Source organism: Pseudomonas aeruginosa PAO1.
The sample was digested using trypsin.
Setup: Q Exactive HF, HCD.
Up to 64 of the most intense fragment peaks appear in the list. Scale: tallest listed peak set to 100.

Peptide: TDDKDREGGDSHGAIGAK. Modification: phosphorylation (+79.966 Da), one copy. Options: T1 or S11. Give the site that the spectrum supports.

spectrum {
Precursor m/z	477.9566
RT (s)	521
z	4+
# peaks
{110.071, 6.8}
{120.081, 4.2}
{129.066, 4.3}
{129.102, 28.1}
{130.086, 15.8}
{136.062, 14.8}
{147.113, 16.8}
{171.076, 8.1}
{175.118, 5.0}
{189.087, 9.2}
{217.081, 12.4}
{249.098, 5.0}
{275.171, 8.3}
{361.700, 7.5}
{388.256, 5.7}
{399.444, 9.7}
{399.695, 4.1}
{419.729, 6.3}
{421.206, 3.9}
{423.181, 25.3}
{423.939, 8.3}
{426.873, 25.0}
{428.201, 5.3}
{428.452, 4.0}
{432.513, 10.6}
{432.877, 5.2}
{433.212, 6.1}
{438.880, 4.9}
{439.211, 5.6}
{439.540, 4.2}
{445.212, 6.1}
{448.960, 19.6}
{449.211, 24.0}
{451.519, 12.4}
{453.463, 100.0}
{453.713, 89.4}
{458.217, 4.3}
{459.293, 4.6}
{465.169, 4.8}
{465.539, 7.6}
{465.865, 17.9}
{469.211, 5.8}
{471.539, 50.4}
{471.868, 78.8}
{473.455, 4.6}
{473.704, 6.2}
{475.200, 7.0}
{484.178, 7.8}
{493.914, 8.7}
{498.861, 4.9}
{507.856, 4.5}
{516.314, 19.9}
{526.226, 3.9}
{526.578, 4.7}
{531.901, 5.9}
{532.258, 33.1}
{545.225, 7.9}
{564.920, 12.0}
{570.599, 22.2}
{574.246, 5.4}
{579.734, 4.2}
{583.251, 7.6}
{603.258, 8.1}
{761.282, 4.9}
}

The modification lies on S11, hence TDDKDREGGDS[Phospho]HGAIGAK. The signal assigned to b2 at 217.081, y16+++ at 564.920 and y17+++ at 603.258 is compatible with S11 and not with T1.

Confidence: high
Explained peaks: 110.071: imm H; 129.102: y1-H2O; 130.086: y1-NH3; 147.113: y1; 189.087: a2; 217.081: b2; 275.171: y3; 361.700: y8-H3PO4++; 388.256: y4; 423.939: y16++++; 453.463: prec-H3PO4++++; 453.713: prec-H3PO4++++ isotope; 459.293: y5; 465.169: b12+++; 473.455: prec-H2O++++; 473.704: prec-NH3++++; 484.178: b13+++; 507.856: b14+++; 516.314: y6; 526.578: y15+++; 545.225: b10++; 564.920: y16+++; 579.734: b11-H3PO4++; 603.258: y17+++; 761.282: b14++